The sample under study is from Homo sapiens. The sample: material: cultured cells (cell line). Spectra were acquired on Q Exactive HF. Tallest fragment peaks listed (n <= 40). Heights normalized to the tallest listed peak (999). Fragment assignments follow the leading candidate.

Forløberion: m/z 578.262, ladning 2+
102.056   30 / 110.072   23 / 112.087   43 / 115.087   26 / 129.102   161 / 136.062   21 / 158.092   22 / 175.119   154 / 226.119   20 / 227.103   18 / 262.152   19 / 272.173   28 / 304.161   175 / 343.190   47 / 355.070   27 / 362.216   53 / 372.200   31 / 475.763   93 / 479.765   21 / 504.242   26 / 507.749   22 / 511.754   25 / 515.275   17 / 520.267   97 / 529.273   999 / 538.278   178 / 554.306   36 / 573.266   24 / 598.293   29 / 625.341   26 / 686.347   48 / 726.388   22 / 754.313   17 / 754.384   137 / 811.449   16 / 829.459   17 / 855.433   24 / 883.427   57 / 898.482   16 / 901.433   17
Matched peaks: none
Peptide call: no confident match
Measured neutral mass: 1154.509 Da